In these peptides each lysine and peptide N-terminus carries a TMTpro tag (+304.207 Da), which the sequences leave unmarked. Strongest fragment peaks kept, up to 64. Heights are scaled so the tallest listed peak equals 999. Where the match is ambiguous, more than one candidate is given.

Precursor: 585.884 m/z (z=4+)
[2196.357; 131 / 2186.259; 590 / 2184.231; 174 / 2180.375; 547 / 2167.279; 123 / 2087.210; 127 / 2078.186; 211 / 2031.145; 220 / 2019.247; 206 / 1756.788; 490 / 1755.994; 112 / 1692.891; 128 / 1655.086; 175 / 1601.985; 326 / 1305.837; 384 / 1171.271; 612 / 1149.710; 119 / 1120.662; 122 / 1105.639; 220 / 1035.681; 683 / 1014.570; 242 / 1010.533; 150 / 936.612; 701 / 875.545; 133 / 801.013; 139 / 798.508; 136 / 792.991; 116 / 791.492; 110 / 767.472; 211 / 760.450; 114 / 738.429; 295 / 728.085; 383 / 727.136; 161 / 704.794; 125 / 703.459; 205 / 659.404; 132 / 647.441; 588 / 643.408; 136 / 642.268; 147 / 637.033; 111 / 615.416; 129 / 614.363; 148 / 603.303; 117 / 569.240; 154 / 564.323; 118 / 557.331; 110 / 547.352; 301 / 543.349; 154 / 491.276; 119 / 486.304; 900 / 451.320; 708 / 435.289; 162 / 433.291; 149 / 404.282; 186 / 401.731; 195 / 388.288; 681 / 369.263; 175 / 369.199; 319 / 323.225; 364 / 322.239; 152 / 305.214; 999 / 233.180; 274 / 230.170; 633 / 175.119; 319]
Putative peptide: KQAVPEKPVK - 99%
Mods: only the fixed ones
Theoretical neutral mass: 2339.5047 Da
Intensity explained: 25%
Residues whose order the peaks leave open: P5-K7, P8-V9
Peak assignments:
[2196.357; 131 ? / 2186.259; 590 ? / 2184.231; 174 ? / 2180.375; 547 ? / 2167.279; 123 ? / 2087.210; 127 ? / 2078.186; 211 ? / 2031.145; 220 ? / 2019.247; 206 ? / 1756.788; 490 ? / 1755.994; 112 ? / 1692.891; 128 ? / 1655.086; 175 ? / 1601.985; 326 ? / 1305.837; 384 y6 / 1171.271; 612 ? / 1149.710; 119 ? / 1120.662; 122 ? / 1105.639; 220 ? / 1035.681; 683 b4 / 1014.570; 242 ? / 1010.533; 150 ? / 936.612; 701 b3 / 875.545; 133 ? / 801.013; 139 ? / 798.508; 136 ? / 792.991; 116 ? / 791.492; 110 ? / 767.472; 211 ? / 760.450; 114 ? / 738.429; 295 ? / 728.085; 383 ? / 727.136; 161 ? / 704.794; 125 ? / 703.459; 205 ? / 659.404; 132 ? / 647.441; 588 y3 / 643.408; 136 ? / 642.268; 147 ? / 637.033; 111 ? / 615.416; 129 ? / 614.363; 148 ? / 603.303; 117 ? / 569.240; 154 ? / 564.323; 118 ? / 557.331; 110 ? / 547.352; 301 ? / 543.349; 154 ? / 491.276; 119 ? / 486.304; 900 ? / 451.320; 708 y1 / 435.289; 162 ? / 433.291; 149 b2^2 / 404.282; 186 ? / 401.731; 195 ? / 388.288; 681 ? / 369.263; 175 b1^2 / 369.199; 319 ? / 323.225; 364 ? / 322.239; 152 ? / 305.214; 999 intact tag / 233.180; 274 ? / 230.170; 633 ? / 175.119; 319 ?]

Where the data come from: Taxonomy: Mus musculus. Sample details: strain: C57BL/6J; genotype: wild type; mixed in run: ages 6, 15, 24 and 30 months. The proteins had been digested by trypsin. Mass spectrometer used: Orbitrap Fusion Lumos.